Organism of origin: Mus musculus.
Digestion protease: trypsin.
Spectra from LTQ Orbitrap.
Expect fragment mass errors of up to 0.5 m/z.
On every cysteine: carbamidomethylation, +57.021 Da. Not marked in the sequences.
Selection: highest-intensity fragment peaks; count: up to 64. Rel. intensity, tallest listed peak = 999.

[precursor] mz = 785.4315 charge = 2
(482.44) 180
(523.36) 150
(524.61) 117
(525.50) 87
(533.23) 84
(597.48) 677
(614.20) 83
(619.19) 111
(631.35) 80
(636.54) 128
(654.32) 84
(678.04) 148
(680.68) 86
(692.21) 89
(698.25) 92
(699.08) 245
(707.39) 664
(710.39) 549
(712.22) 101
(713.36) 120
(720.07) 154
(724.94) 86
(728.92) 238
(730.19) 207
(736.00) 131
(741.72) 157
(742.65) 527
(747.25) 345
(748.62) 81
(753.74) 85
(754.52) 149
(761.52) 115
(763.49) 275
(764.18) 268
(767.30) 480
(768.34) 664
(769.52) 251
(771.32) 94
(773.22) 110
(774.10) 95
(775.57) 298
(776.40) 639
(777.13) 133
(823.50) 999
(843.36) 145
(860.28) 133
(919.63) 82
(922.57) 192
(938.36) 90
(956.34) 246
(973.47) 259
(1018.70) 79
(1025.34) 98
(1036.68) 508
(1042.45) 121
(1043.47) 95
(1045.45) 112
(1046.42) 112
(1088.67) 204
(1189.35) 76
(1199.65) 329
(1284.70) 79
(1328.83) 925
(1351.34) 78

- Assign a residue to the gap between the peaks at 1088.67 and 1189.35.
  The spacing of 100.68 matches threonine (T), whose residue mass is 101.05.

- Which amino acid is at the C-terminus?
  Arginine, symbol R.

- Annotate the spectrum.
  823.50 [y7+], 1328.83 [y11+], 597.48 [y5+], 776.40 [p-H2O++], 710.39 [y6+], 1036.68 [y9+], 747.25 [b6+], 1199.65 [y10+], 973.47 [b8+], 728.92 [y12++], 1088.67 [b9+], 922.57 [y8+], 482.44 [y4+], 843.36 [b7-NH3+], 860.28 [b7+], 631.35 [b5-NH3+], 1018.70 [y9-H2O+], 1284.70 [b11-H2O+], 1189.35 [b10+]

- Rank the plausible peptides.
  IQEYNVLLDTLSR[+6.0201]
Probability: 99%

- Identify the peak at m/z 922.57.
  Ion y8+ is the peak at m/z 922.57: the last 8 residues (VLLDTLSR), charge 1+.

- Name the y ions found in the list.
  y4, y5, y6, y7, y8, y9, y10, y11 and y12.

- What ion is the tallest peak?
  At m/z 823.50: y7+, corresponding to the last 7 residues (LLDTLSR), charge 1+.

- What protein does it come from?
  Alpha-2-macroglobulin receptor-associated protein (Lrpap1, P55302), residues 186 to 198.